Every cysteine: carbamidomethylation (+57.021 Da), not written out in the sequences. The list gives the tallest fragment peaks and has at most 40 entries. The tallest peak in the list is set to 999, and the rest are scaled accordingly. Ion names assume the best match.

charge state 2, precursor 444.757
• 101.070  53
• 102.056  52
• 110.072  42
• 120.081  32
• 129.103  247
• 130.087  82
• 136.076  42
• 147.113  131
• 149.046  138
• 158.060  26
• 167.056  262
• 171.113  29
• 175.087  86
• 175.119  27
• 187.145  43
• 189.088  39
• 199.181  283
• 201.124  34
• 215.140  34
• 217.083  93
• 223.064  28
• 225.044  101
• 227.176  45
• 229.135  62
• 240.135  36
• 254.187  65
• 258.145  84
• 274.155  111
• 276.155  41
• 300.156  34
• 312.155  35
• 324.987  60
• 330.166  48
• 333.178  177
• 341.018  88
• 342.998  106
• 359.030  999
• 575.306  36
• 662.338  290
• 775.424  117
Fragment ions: 147.113: y1; 276.155: y2; 333.178: y3; 575.306: y5; 662.338: y6; 775.424: y7; 227.176: b2; 129.103: y1-H2O; 130.087: y1-NH3; 258.145: y2-H2O; 199.181: a2; 300.156: ELG internal; 312.155: LSE-H2O internal; 330.166: LSE internal; 102.056: Imm-E
Best hit: ILSELGEK
P(correct): 98%
Alternative assignments: n/a
Monoisotopic mass: 887.4964 Da; Share of listed intensity explained: 39%; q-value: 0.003; Neutral mass: 887.499 Da

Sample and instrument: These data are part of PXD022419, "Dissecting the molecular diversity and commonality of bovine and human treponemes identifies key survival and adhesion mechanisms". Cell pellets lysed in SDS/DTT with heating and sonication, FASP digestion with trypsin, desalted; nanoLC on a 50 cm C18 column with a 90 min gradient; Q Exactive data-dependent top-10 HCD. Sample conditions: material: cell pellet. The protease used was trypsin. The spectra were recorded on Q Exactive.